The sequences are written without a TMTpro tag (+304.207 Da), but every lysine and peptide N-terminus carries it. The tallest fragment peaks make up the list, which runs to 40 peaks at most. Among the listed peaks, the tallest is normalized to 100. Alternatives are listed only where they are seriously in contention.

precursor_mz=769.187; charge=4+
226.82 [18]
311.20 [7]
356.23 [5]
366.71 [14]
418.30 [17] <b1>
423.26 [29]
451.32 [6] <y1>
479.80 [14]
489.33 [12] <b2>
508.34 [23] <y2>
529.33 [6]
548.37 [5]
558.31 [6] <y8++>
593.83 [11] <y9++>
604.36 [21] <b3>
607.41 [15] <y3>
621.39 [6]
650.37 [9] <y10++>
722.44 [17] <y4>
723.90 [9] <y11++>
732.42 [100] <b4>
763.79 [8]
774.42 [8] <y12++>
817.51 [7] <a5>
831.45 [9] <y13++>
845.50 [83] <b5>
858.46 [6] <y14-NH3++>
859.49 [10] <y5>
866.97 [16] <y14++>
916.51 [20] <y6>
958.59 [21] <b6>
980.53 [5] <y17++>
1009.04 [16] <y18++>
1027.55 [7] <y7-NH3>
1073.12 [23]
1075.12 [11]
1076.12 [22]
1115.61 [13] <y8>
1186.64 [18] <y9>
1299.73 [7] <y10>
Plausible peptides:
1. IADQLIVGGGIANTFIAAQGHDVGK: firm
Formula: C125[13C]14H227N33[15N]4O40 | Calculated mass: 3072.7217 Da | Matched intensity: 75% | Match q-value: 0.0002 | Neutral mass: 3072.719 Da | Order taken from the database: G9-I11, A18-Q19

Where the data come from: For digestion, trypsin was used. Data acquired on Orbitrap Fusion Lumos.